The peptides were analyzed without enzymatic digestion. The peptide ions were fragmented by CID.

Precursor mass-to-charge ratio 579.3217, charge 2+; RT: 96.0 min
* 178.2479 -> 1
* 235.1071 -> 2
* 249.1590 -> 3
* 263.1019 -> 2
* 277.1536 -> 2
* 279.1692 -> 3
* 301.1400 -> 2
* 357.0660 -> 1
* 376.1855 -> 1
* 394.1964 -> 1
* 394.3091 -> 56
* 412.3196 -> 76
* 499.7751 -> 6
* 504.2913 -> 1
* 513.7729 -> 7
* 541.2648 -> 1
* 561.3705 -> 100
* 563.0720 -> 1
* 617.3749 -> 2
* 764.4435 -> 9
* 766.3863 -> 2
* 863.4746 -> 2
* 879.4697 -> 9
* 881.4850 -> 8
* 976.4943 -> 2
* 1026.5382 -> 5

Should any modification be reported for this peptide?
Negative.

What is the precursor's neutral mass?
By the relation M = (m/z − 1.00728) × 2, M is 1156.629 Da.

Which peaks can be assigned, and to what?
279.17 -> y2, 394.20 -> y3, 541.26 -> y4, 881.49 -> y7, 277.15 -> b2, 504.29 -> b4, 617.37 -> b5, 764.44 -> b6, 879.47 -> b7, 1026.54 -> b8, 513.77 -> b8++, 376.19 -> y3-H2O, 863.47 -> y7-H2O, 249.16 -> a2

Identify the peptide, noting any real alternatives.
* LYARLFDFL (99%)

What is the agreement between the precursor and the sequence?
Calculation gives m/z 579.3213, hence an error of +0.7 ppm.

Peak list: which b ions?
b2, b4, b5, b6, b7 and b8.

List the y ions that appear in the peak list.
y2, y3, y4 and y7.